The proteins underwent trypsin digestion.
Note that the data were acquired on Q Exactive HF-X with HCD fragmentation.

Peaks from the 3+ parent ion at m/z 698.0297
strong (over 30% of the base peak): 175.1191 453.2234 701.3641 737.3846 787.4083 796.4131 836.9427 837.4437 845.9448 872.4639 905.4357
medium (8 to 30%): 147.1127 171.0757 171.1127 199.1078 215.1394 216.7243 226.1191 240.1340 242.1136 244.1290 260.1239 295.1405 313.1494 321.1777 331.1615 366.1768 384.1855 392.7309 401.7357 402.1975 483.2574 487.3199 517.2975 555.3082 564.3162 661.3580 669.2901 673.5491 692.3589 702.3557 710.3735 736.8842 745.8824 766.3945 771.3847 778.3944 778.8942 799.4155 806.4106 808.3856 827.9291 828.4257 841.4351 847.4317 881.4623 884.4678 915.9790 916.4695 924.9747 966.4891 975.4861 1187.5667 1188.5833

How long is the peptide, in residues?
A total of 19 residues.

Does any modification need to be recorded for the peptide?
None.

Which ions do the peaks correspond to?
- y1 +R, 175.1191
- y3 +RR, 487.3199
- y6++ +SLD, 401.7357
- y9++ +PLD, 564.3162
- y11++ +YE, 710.3735
- y12++ +A, 745.8824
- y13++ +T, 796.4131
- y14++ +V, 845.9448
- y15++ +A, 881.4623
- y16++ +S, 924.9747
- b3 +AAT, 244.1290
- b4 +S, 331.1615
- b5 +A, 402.1975
- y6-H2O++, 392.7309
- y9-H2O++, 555.3082
- y11-H2O++, 701.3641
- y12-H2O++, 736.8842
- y12-NH3++, 737.3846
- y13-H2O++, 787.4083
- y14-H2O++, 836.9427
- y14-NH3++, 837.4437
- y15-H2O++, 872.4639
- y16-H2O++, 915.9790
- y16-NH3++, 916.4695
- y17-H2O++, 966.4891
- b3-H2O, 226.1191
- b4-H2O, 313.1494
- b5-H2O, 384.1855
- b6-H2O, 483.2574
- precursor-NH3+++, 692.3589
- int AV, 171.1127
- int ATS-H2O, 242.1136
- int ATS, 260.1239

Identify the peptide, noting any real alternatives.
AATSAVTAYEPLDSLDRRR
Match confidence: very strong
Not ruled out: none found
Probable second peptide in the scan: EKEVDGLLTSDPM(+15.99)GSPVSSK, 3+, precursor 698.01. Ions: y1 147.1127, y3 321.1777, y5 517.2975, b7 771.3847, y8 808.3856, b8 884.4678, y9 905.4357